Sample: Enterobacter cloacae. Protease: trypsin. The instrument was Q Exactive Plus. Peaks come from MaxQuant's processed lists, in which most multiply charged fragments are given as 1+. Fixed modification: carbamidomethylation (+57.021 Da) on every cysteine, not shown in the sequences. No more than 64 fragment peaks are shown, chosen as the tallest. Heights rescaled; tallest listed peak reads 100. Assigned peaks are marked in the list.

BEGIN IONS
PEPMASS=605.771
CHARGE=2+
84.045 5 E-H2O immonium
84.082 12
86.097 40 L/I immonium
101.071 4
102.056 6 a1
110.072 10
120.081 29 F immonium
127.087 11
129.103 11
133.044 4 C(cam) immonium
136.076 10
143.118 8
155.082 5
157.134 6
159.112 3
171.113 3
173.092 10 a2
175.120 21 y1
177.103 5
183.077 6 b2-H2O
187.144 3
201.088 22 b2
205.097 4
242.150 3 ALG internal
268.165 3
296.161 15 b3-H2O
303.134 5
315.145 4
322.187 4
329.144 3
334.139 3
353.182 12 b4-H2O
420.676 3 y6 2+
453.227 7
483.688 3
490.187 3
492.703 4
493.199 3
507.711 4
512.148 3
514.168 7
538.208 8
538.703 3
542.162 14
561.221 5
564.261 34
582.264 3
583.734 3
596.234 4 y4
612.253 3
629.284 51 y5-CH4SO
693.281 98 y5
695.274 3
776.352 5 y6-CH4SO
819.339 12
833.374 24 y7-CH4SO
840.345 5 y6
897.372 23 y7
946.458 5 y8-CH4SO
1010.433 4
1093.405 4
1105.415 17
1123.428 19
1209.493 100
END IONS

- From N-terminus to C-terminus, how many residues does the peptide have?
  A total of 10 residues.

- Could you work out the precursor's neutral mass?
  1209.527 Da, from (m/z − 1.00728) × 2.

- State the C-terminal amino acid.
  Arginine, R.

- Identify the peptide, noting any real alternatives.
  EALGFPM[+15.9949]CNR (high)

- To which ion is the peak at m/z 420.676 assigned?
  The identity of the m/z 420.676 peak is y6 2+: the last 6 residues (FPMCNR), charge 2+.

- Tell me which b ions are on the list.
  b2.

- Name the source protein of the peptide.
  Glycine--tRNA ligase alpha subunit (glyQ, A0A144S3Z5), residues 292 to 301.

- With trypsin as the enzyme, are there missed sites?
  Missed cleavages: none.